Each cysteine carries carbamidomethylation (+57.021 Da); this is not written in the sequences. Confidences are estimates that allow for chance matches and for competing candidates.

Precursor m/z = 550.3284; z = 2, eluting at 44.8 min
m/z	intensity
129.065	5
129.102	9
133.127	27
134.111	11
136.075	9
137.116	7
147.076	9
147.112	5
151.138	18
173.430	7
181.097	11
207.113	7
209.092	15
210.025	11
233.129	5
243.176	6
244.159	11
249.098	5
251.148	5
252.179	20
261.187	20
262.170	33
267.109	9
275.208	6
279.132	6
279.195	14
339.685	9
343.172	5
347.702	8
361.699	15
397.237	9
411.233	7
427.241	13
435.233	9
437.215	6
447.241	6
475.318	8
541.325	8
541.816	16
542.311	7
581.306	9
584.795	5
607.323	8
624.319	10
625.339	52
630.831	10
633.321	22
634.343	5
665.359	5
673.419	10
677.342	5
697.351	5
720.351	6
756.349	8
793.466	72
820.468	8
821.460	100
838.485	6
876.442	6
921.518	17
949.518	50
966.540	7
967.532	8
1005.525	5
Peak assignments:
- y1-H2O, 133.127
- y1-NH3, 134.111
- Y immonium, 136.075
- y1, 151.138
- y2-H2O, 261.187
- y2-NH3, 262.170
- y2, 279.195
- b6++, 361.699
- b7++, 411.233
- b3, 427.241
- y4, 475.318
- p-H2O++, 541.325
- p-NH3++, 541.816
- b5-H2O, 607.323
- b5, 625.339
- y6, 673.419
- a7, 793.466
- b7, 821.460
- a8, 921.518
- b8, 949.518
First choice: YTR(+6.02)PTPVQK(+4.03)
Estimated probability: 0.99
PTMs: a heavy SILAC label on R3 and a SILAC label on K9
Chemical formula: C43[13C]6H76[2H]4N14O14
Calculated mass: 1098.6431 Da
Precursor error: -0.8 ppm
Matched intensity: 59%
Bond coverage: 5 of 8
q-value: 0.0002
Observed mass: 1098.642 Da

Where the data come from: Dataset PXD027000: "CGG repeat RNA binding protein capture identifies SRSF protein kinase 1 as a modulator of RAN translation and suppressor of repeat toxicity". Sampled organism(s): Homo sapiens. Recorded for this sample: strain: HEK293T; material: cells; extract: FLAG pull-down of PP7-tagged RNA. Digestion was done with trypsin. MS instrument: Orbitrap Fusion | fragmentation: HCD.